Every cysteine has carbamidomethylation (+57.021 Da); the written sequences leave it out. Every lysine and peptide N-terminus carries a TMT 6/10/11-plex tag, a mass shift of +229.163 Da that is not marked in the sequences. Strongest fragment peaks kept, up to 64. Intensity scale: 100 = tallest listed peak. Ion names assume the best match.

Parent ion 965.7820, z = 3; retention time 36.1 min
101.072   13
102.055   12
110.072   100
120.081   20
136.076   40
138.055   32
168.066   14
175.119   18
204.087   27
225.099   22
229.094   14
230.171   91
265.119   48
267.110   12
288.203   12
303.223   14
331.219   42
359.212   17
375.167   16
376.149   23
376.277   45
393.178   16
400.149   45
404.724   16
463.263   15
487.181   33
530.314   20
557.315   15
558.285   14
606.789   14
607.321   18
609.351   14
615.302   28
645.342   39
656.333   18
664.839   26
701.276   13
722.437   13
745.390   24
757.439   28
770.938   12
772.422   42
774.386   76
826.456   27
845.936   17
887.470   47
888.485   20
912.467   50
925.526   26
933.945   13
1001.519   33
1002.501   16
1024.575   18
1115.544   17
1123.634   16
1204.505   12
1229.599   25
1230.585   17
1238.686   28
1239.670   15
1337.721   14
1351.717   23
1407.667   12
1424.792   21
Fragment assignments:
530.314,b3
645.342,b4
774.386,b5
887.470,b6
1001.519,b7
1229.599,b9
265.119,y2-CH4SO
393.178,y3-CH4SO
101.072,imm. Q
102.055,imm. E
120.081,imm. F
136.076,imm. Y
230.171,cleaved tag
Peptide: NSVDELNNNVEAVSQTSSSSFQYM(ox)
Assignment confidence: fairly high, 90%
Next best: n/a
PTMs: oxidation on M24
Precursor error: +5.6 ppm
Share of listed intensity explained: 29%
Protein match: Fibrinogen beta chain (FGB, P02675)
Position in protein: 125-148
Taxon: Homo sapiens
Cleavage: one end was not made by the enzyme

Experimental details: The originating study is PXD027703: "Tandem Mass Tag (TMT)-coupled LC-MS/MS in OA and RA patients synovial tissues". Organism(s): Homo sapiens. Conditions of this sample: run type: fraction series; material: synovial tissue; mixed groups: rheumatoid arthritis pools and osteoarthritis pools; extract: high pH reversed-phase peptide fraction. Digestion: trypsin. Data were collected with HCD fragmentation on Q Exactive.